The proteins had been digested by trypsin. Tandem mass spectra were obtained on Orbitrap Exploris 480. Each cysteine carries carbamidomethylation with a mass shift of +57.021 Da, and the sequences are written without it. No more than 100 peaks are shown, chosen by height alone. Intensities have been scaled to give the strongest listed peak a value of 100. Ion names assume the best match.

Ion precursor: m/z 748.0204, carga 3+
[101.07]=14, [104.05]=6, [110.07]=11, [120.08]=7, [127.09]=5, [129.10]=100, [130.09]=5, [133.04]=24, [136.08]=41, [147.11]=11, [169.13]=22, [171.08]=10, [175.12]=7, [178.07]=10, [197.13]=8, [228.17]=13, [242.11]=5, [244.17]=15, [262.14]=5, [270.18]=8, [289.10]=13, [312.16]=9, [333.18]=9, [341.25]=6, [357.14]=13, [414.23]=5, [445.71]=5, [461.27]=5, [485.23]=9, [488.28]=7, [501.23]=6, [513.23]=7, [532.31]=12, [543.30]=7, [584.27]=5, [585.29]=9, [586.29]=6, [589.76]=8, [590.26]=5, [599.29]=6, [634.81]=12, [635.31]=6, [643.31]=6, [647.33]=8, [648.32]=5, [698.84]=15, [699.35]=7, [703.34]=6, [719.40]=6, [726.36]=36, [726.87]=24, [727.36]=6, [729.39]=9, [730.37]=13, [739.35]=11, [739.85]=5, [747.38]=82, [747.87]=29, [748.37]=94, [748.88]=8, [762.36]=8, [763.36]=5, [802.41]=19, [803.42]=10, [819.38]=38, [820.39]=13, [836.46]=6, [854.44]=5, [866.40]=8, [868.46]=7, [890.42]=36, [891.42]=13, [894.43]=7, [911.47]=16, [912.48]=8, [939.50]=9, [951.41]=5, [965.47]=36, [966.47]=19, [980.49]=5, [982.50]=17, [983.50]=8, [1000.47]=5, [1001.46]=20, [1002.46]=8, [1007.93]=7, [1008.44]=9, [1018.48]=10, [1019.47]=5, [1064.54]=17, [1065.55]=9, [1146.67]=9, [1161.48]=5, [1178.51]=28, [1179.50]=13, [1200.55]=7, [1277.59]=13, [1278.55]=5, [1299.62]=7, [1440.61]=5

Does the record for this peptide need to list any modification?
Modifications to report: none.

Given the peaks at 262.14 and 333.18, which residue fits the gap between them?
It works out to 71.04, which fits alanine (A) (residue mass 71.04).

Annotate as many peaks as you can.
101.07 = Imm-Q, 104.05 = Imm-M, 129.10 = y1-H2O, 130.09 = y1-NH3, 133.04 = Imm-C(cam), 136.08 = Imm-Y, 147.11 = y1, 228.17 = b2, 262.14 = y2, 333.18 = y3, 341.25 = b3, 445.71 = y9^2, 461.27 = y4, 501.23 = y10-NH3^2, 532.31 = y5, 589.76 = y11^2, 590.26 = y11^2 iso1, 647.33 = y6, 703.34 = b13-H2O^2, 762.36 = y7, 763.36 = y7 iso1, 802.41 = b8, 803.42 = b8 iso1, 819.38 = y8, 820.39 = y8 iso1, 890.42 = y9, 891.42 = y9 iso1, 965.47 = b9, 966.47 = b9 iso1, 1000.47 = y10-H2O, 1001.46 = y10-NH3, 1002.46 = y10-NH3 iso1, 1018.48 = y10, 1064.54 = b10, 1065.55 = b10 iso1, 1161.48 = y11-NH3, 1178.51 = y11, 1179.50 = y11 iso1, 1277.59 = y12

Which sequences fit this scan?
* VKLSDAGMYVCQAGDDAKADK, probability 99%

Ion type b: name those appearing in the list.
b2, b3, b8, b9 and b10.

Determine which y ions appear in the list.
y1, y2, y3, y4, y5, y6, y7, y8, y9, y10, y11 and y12.

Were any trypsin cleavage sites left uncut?
Yes; the enzyme missed 2, after K2 and K18.